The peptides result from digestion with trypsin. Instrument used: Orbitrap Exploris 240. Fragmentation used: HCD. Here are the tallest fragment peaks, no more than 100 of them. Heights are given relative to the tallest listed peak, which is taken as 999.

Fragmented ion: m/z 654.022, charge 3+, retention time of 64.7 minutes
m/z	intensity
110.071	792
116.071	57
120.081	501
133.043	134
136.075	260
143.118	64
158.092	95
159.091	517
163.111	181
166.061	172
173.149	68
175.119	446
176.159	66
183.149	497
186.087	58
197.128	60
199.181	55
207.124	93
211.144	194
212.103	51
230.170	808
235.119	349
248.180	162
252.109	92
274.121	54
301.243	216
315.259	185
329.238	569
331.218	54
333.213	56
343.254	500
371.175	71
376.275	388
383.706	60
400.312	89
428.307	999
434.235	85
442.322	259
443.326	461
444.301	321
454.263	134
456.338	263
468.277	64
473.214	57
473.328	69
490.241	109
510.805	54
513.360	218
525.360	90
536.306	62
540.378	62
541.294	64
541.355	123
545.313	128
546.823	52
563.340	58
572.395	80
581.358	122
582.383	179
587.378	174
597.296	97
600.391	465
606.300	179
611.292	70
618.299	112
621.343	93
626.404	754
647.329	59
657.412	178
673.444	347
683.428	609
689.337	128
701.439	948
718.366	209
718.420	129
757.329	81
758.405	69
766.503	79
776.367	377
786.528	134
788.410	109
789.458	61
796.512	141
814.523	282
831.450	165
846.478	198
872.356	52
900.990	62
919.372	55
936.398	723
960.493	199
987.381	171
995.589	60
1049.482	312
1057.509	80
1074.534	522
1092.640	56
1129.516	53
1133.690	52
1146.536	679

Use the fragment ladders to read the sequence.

The precursor m/z of 654.022 at charge 3+ translates to a neutral mass of 1959.044 Da.

Start at 19.018 (water plus a proton) and follow the y series from the C-terminus:
y1 175.119: +156.101 = R
y3 490.241: +315.122 = a gap (could be E + W, in either order)
y4 618.299: +128.058 = Q
y5 689.337: +71.038 = A
y6 776.367: +87.030 = S
y7 936.398: +160.031 = C(+57.02)
y8 1049.482: +113.084 = L/I
y9 1146.536: +97.054 = P
Going from the last y ion to the whole peptide (MH+): 813.52 = a stretch that the mass alone does not identify

Starting from a proton (1.007), the b series reads from the N-terminus:
b1 343.254: +342.247 = L/I with the terminal +229.16
b2 456.338: +113.084 = L/I
b3 513.360: +57.022 = G
b4 600.391: +87.031 = S
b5 701.439: +101.048 = T
b6 814.523: +113.084 = L/I

From these steps alone: (tmt)-LLGSTLPLC(cam)SAQ(315.122 Da)R. Read L as L or I.

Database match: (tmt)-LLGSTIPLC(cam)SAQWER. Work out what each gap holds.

Gap 315.122 -> WE (315.122)
Total: 1959.045 Da calculated, 1959.044 Da from the precursor.

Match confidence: confident
Annotated peaks: 133.043 [immonium C(cam)]; 158.092 [y1-NH3+]; 159.091 [immonium W]; 175.119 [y1+]; 230.170 [whole tag]; 315.259 [a1+]; 343.254 [b1+]; 371.175 [internal PLC(cam)]; 456.338 [b2+]; 473.214 [y3-NH3+]; 490.241 [y3+]; 513.360 [b3+]; 572.395 [a4+]; 582.383 [b4-H2O+]; 600.391 [b4+]; 618.299 [y4+]; 673.444 [a5+]; 683.428 [b5-H2O+]; 689.337 [y5+]; 701.439 [b5+]; 776.367 [y6+]; 786.528 [a6+]; 796.512 [b6-H2O+]; 814.523 [b6+]; 919.372 [y7-NH3+]; 936.398 [y7+]; 1049.482 [y8+]; 1129.516 [y9-NH3+]; 1146.536 [y9+]